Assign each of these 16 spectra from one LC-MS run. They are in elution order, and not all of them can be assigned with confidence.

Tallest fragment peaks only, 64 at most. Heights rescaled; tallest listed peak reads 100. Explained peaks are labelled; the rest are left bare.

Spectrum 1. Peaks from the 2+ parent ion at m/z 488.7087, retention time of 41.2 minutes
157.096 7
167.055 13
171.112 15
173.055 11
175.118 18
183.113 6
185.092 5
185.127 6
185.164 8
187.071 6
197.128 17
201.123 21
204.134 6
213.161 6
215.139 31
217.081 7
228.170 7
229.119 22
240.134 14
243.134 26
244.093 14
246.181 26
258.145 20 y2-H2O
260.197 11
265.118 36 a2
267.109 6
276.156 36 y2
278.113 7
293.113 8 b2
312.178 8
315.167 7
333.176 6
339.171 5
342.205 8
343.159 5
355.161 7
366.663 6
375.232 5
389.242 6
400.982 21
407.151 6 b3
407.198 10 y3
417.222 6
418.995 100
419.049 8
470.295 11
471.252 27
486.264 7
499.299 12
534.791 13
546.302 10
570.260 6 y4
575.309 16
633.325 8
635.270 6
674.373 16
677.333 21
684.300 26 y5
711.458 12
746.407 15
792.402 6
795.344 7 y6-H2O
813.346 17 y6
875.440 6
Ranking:
1) YENYMEK (confidence 99%)

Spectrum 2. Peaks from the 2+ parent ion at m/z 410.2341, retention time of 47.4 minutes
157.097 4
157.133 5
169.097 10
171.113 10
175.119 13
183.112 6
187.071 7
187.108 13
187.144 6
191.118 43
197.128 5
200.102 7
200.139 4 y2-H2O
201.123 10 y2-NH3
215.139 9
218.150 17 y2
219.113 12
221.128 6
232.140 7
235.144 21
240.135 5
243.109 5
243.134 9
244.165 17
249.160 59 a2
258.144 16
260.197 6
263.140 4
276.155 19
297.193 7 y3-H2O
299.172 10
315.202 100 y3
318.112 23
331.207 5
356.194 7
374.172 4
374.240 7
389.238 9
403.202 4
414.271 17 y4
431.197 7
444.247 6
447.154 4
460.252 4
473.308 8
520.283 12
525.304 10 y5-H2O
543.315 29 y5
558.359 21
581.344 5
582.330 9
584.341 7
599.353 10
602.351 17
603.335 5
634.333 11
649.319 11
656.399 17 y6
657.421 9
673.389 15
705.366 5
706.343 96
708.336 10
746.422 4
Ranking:
1) YIEVPAK (confidence 99%)

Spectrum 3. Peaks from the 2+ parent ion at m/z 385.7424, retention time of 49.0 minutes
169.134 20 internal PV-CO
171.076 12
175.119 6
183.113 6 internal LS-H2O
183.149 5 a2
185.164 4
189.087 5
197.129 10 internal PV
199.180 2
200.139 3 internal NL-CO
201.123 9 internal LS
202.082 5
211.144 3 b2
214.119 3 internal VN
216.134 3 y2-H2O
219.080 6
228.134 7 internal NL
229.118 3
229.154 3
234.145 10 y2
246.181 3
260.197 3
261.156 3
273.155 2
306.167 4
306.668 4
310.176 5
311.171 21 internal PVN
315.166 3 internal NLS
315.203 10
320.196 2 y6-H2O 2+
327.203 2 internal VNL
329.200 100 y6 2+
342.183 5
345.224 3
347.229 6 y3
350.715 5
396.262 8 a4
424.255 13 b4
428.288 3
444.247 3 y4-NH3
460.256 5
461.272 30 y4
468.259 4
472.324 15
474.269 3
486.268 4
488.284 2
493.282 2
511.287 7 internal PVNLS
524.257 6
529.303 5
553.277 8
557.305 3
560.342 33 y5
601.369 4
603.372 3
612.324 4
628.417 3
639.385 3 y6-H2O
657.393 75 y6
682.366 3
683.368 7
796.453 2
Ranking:
1) IPVNLSK (confidence 99%)

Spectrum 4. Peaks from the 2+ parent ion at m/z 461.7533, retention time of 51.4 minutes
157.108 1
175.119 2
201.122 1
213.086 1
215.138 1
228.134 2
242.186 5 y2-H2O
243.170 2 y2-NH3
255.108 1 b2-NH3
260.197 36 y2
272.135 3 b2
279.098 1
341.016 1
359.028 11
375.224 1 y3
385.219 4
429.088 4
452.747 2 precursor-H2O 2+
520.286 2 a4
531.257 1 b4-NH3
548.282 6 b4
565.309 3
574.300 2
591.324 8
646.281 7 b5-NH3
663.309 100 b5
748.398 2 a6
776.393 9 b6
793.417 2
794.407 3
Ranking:
1) DRYIDLK (confidence 95%)

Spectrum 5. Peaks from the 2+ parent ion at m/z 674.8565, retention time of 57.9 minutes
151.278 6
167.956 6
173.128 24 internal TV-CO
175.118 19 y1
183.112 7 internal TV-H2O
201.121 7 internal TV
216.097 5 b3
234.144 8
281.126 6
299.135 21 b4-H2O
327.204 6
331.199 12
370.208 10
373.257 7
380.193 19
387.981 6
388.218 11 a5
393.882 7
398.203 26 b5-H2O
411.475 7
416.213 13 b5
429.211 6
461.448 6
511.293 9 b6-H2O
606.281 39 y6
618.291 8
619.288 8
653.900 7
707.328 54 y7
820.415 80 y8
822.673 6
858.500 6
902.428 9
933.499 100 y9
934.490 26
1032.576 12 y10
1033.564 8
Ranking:
1) AGSTVIITGTSGER (confidence 99%)

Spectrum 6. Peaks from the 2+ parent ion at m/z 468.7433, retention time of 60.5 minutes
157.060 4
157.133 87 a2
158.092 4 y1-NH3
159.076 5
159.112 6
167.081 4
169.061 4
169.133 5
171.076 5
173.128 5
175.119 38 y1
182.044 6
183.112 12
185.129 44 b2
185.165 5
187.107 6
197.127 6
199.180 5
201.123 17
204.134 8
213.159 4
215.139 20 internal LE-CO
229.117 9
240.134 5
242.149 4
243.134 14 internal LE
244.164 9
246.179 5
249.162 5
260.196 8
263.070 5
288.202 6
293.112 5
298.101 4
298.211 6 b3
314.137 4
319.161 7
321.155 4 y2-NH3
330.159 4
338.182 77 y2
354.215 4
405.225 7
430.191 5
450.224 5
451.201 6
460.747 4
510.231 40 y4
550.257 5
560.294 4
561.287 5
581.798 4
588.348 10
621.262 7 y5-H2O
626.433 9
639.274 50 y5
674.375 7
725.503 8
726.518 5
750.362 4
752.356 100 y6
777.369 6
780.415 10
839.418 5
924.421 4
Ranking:
1) AILEGDYR (confidence 98%)

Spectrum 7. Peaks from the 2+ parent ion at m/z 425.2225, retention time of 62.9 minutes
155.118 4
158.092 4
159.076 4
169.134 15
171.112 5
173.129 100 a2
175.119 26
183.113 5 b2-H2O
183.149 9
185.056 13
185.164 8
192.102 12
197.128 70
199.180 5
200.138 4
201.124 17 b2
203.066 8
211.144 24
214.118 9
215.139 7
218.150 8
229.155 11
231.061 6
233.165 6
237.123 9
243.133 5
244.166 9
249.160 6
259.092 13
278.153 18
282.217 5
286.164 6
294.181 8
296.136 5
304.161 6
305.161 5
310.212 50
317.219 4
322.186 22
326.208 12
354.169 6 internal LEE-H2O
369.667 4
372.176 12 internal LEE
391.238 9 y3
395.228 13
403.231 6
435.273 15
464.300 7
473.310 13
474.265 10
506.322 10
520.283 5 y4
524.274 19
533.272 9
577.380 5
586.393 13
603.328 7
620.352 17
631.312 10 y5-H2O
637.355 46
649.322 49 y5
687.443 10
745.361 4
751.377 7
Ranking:
1) SLEEMLK (confidence 45%)

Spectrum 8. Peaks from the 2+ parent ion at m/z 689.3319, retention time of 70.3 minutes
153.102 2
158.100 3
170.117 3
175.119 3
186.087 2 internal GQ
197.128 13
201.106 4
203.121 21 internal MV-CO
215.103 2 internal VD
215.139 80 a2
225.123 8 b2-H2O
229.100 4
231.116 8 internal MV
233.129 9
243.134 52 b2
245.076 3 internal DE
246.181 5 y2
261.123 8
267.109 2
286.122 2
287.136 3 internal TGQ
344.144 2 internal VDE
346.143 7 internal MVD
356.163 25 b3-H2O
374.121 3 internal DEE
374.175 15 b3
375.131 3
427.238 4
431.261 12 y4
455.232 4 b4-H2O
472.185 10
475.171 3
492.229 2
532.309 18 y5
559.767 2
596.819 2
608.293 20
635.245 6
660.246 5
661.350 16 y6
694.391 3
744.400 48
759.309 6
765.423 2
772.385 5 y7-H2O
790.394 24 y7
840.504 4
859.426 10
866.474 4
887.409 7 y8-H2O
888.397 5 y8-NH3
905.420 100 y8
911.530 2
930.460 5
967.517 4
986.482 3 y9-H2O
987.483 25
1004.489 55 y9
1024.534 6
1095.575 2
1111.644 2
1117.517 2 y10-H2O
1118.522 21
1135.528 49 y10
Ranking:
1) EIMVDEETGQVK (confidence 99%)

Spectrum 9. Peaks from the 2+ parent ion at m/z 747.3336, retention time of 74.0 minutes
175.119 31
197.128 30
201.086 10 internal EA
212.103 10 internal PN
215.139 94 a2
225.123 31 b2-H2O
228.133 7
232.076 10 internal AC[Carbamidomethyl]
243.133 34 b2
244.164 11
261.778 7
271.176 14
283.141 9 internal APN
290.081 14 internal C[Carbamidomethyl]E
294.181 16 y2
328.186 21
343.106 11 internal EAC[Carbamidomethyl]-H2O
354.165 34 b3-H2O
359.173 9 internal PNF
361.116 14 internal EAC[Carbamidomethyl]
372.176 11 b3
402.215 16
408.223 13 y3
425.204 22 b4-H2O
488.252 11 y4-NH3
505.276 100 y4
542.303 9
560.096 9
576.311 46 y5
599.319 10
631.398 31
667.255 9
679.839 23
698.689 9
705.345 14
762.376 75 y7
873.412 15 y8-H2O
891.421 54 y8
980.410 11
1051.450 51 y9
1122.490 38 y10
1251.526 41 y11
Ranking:
1) EIEAC[Carbamidomethyl]EGEAPNFK (confidence 99%)

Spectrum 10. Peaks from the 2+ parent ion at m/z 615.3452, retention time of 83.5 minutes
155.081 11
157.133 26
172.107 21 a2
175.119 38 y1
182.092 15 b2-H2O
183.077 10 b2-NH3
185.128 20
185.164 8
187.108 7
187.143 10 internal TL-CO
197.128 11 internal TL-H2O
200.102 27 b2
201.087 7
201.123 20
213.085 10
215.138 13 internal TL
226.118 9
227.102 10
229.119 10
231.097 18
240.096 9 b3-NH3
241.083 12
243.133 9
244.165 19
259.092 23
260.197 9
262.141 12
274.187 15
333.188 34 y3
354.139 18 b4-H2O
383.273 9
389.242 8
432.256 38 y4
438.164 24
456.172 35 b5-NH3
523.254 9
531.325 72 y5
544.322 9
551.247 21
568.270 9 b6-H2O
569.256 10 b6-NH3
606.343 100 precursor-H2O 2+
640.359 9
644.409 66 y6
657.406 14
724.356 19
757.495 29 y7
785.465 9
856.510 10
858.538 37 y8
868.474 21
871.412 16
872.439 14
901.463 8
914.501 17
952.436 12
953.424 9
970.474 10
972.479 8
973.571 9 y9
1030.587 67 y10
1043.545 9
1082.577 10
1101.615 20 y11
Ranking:
1) QAGDTLIVVGTR (confidence 99%)

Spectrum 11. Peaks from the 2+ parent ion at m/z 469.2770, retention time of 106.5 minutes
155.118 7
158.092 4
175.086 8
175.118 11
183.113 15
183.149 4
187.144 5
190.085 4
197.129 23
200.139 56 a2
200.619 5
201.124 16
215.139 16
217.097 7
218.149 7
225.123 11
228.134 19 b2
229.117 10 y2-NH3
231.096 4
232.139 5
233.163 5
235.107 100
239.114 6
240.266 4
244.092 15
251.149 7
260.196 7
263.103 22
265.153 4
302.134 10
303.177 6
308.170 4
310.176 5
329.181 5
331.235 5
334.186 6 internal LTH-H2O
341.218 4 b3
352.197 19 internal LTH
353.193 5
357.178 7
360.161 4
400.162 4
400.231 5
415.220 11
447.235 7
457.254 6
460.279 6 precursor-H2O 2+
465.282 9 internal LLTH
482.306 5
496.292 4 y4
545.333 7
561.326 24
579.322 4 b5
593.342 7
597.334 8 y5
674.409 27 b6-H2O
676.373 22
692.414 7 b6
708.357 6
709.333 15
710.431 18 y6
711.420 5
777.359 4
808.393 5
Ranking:
1) NLLTHLQV (confidence 98%)

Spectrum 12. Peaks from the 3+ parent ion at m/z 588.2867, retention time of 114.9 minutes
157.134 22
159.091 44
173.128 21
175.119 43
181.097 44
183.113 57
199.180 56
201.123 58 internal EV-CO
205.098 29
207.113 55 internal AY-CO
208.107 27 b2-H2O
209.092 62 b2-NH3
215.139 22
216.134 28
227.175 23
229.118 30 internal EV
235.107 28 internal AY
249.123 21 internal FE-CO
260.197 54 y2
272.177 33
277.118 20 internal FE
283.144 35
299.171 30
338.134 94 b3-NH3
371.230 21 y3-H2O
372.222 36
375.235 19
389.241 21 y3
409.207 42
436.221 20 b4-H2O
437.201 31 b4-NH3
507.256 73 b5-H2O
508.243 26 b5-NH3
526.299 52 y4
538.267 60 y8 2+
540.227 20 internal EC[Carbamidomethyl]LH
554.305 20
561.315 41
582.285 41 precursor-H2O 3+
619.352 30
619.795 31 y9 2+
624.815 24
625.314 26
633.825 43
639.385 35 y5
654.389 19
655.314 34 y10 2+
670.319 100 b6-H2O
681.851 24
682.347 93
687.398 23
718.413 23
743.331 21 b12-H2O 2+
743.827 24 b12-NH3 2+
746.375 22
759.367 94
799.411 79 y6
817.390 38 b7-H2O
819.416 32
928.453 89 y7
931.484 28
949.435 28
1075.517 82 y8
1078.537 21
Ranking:
1) QPEVAYFEC[Carbamidomethyl]LHELK (confidence 99%)

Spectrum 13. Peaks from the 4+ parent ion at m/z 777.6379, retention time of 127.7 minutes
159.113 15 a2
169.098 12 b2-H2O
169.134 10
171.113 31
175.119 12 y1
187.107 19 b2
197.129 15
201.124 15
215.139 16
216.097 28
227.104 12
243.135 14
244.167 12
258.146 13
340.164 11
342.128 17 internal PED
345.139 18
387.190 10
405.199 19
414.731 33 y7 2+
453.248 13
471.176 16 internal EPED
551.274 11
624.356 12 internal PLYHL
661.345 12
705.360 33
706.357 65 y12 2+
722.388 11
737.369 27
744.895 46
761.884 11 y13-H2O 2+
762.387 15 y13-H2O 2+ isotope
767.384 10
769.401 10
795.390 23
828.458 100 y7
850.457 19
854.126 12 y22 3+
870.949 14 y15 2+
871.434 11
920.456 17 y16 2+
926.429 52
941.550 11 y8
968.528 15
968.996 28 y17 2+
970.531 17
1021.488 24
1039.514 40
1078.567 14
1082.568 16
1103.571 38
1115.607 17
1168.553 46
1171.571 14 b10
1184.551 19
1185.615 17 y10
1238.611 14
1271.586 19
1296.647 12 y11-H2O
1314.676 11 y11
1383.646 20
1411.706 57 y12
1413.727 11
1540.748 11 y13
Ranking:
1) VSNSC[Carbamidomethyl]PLYHLPVTVEPEDELPEGLKER (confidence 90%)

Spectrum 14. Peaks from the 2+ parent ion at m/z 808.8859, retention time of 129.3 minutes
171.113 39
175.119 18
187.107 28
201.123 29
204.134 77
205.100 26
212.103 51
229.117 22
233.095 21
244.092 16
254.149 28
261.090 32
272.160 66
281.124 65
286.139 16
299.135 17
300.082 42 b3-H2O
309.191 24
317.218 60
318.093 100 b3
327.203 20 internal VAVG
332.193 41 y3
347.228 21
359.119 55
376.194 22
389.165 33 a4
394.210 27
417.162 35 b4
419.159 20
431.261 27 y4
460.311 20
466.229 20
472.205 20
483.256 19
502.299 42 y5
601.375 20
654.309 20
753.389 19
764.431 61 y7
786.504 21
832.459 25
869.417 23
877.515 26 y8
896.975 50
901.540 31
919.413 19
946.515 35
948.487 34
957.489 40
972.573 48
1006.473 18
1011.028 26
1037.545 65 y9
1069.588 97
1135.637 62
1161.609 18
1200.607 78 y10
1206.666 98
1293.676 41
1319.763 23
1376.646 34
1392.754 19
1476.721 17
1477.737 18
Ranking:
1) N[Deamidated]SDVYC[Carbamidomethyl]IYVAVGQK (confidence 98%)

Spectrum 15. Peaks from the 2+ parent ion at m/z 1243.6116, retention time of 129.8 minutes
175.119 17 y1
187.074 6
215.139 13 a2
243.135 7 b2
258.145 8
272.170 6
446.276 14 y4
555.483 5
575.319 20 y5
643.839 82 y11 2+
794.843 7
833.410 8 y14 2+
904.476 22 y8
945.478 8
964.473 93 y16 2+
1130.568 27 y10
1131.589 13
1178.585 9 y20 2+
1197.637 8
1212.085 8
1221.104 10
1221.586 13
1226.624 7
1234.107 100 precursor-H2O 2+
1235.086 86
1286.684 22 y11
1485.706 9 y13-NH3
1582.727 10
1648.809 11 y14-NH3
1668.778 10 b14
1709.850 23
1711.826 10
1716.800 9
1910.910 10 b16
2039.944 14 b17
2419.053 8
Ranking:
1) EILSDYVYTDRPESLEETLGR as its M+1 isotope (confidence 99%)

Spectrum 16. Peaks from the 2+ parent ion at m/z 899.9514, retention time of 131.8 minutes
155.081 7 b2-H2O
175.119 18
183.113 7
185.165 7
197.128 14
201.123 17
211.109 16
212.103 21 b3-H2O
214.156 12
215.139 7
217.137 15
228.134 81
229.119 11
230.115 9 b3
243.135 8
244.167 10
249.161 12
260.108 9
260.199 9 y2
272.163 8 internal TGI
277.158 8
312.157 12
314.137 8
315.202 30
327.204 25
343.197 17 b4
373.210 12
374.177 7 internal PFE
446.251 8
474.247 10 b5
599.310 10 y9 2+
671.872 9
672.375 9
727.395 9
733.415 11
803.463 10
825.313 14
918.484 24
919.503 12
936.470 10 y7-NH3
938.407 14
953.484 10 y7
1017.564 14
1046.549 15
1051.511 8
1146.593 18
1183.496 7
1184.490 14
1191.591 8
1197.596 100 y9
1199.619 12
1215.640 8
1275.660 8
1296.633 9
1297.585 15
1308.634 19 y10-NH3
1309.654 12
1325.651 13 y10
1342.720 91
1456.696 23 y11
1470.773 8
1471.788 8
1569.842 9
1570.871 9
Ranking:
1) ATGIMQPFEC[Carbamidomethyl]YQIIK (confidence 70%)

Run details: Organism: Aquifex aeolicus. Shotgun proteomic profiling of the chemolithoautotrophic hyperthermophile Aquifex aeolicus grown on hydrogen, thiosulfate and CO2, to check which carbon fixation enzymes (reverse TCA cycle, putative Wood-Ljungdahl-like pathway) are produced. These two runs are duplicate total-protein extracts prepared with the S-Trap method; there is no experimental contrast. Sample details: strain: VF5; material: cells; medium: SME mineral medium with thiosulfate under H2/CO2; time: late exponential phase; extract: total protein extract (5% SDS), S-Trap digestion. Proteins were cut into peptides with trypsin. Data were collected with HCD fragmentation on Q Exactive.